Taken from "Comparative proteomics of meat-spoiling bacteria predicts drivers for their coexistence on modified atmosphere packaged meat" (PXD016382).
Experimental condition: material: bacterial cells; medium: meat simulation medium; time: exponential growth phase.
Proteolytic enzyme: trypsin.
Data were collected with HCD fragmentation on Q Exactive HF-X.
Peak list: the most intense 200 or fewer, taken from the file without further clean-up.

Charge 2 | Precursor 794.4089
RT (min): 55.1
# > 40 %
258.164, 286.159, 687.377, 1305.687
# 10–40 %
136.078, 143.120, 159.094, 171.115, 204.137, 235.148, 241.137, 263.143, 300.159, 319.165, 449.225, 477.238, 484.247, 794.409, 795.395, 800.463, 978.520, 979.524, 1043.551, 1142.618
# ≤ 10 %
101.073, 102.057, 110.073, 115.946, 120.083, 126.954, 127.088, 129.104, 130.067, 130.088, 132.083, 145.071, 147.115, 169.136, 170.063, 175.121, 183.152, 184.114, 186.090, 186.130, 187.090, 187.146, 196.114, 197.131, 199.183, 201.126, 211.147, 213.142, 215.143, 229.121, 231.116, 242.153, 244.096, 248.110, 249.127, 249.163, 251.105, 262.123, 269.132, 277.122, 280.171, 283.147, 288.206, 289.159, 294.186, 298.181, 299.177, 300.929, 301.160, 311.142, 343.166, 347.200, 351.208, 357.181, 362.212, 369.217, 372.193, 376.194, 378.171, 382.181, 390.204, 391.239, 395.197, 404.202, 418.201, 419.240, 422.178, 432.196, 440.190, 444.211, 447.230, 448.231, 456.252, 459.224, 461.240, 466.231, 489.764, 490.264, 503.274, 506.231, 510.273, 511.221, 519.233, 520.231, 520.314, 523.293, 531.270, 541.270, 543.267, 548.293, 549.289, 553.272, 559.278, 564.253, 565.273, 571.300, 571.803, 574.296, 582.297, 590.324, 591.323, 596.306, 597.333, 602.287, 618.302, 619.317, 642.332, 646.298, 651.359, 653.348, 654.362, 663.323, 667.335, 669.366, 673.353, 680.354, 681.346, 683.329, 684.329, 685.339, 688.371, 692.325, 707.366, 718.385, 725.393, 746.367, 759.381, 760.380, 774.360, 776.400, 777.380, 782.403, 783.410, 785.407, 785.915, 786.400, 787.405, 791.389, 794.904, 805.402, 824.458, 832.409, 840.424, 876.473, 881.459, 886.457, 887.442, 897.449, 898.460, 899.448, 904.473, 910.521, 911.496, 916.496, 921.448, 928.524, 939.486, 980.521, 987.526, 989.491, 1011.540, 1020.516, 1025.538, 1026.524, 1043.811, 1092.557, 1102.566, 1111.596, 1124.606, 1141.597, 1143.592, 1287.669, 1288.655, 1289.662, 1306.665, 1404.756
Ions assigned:
immonium E	102.057
immonium F	120.083
y(1)-H2O	129.104
y(1)-NH3	130.088
immonium Y	136.078
a(2)	143.120
y(1)	147.115
b(2)	171.115
y(2)	294.186
b(3)	300.159
b(3) M+1	301.160
b(4)	447.230
b(4) M+1	448.231
y(9)++	489.764
y(9)++ M+1	490.264
y(5)	523.293
y(10)++	571.300
y(10)++ M+1	571.803
y(6)	683.329
y(6) M+1	684.329
y(7)	782.403
y(7) M+1	783.410
parent-H2O++	785.407
parent-H2O++ M+1	785.915
parent++	794.409
parent++ M+1	794.904
y(8)	881.459
y(9)	978.520
y(9) M+1	979.524
y(9) M+2	980.521
y(11)	1288.655
y(11) M+1	1289.662
Candidate: AVEFYPVVC(+57.02)GTAFK
ID confidence: good
Other possibilities: none close
Calculated mass: 1586.7803 Da
Error: +14.4 ppm
Matched intensity: 17%
Bonds covered: 10 of 13
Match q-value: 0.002
Protein match: Elongation factor G (fusA, A0A1D2JVD7)
Organism: Brochothrix thermosphacta
Termini: one end was not made by the enzyme